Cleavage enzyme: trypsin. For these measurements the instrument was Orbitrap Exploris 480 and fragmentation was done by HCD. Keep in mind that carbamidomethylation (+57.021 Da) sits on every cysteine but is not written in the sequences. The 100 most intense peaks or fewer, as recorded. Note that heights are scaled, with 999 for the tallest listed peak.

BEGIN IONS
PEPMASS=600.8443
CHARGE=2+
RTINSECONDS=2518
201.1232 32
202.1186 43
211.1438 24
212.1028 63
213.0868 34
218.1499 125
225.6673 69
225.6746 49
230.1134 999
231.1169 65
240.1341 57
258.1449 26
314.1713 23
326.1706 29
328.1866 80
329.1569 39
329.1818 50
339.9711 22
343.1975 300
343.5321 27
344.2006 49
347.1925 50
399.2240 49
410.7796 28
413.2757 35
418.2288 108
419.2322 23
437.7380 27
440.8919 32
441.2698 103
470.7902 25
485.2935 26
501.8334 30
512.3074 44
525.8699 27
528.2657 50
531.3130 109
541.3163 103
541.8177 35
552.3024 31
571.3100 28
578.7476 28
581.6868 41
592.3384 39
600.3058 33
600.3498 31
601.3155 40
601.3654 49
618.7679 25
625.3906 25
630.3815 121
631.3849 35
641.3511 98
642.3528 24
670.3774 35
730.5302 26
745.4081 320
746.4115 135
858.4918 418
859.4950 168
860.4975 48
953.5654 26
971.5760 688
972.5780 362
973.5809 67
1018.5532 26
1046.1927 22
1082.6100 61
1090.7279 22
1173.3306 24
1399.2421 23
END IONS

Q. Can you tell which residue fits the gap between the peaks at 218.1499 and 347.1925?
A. It works out to 129.0426, which fits glutamate (E) (residue mass 129.0426).

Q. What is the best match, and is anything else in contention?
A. TQLIDVIAEKA, 99%

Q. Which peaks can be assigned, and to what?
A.
- y2-NH3+, 201.1232
- a2+, 202.1186
- b2-H2O+, 212.1028
- b2-NH3+, 213.0868
- y2+, 218.1499
- b2+, 230.1134
- b2+ M+1, 231.1169
- int. EK-H2O, 240.1341
- int. EK, 258.1449
- int. IAE, 314.1713
- b3-NH3+, 326.1706
- int. IDV, 328.1866
- y3-H2O+, 329.1818
- b3+, 343.1975
- b3+ M+1, 344.2006
- y3+, 347.1925
- int. DVIA, 399.2240
- y4+, 418.2288
- y4+ M+1, 419.2322
- int. LIDV, 441.2698
- y5+, 531.3130
- y10-H2O++, 541.3163
- y10-H2O++ M+1, 541.8177
- b5+, 571.3100
- y6+, 630.3815
- y6+ M+1, 631.3849
- b6+, 670.3774
- y7+, 745.4081
- y7+ M+1, 746.4115
- y8+, 858.4918
- y8+ M+1, 859.4950
- y8+ M+2, 860.4975
- y9-H2O+, 953.5654
- y9+, 971.5760
- y9+ M+1, 972.5780
- y9+ M+2, 973.5809
- y10-NH3+, 1082.6100

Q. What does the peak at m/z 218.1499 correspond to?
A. You are looking at y2+ at m/z 218.1499, which corresponds to the last 2 residues (KA), charge 1+.